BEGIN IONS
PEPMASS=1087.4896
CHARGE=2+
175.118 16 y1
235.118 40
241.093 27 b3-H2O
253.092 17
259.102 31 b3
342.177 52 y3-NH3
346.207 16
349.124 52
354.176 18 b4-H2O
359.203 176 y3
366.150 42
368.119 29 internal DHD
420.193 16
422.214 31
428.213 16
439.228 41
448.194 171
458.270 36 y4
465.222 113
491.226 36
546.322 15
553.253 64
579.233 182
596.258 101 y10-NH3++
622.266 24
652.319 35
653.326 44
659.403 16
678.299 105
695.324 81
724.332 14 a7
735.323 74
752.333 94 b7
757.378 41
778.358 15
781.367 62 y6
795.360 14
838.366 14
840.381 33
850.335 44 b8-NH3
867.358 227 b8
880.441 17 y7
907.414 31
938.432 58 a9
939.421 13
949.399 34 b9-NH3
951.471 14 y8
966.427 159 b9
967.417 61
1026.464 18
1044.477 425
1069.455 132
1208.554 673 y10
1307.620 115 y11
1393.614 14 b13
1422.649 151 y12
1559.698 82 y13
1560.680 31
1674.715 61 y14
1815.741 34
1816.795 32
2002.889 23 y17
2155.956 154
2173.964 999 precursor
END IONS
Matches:
#1 GNSLQDHDVPC[Carbamidomethyl]AVC[Carbamidomethyl]YVPSR - almost certain, 99%
Mods: carbamidomethylation on C11 and carbamidomethylation on C14 | Formula: C90H140N28O31S2 | Calculated monoisotopic mass: 2172.9681 Da | Mass error: -1.6 ppm | Source protein: Short-chain collagen C4 (NEMVEDRAFT_v1g134593, A7SVY3) | Residues: 21-39 | Taxon: Nematostella vectensis | Observed mass: 2172.965 Da

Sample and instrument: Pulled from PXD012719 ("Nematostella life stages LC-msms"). Biological source: Nematostella vectensis. Eggs dejellied with cysteine; lysis in 8 M urea/ammonium bicarbonate, DTT/iodoacetamide, trypsin digestion, C18 StageTip desalting; nanoUHPLC 180-min gradient on 50 cm PepMap C18, Q Exactive Plus, data-dependent top-15 HCD. The sample was digested using trypsin. Fragments with a clear isotope pattern were recalculated as singly charged ions.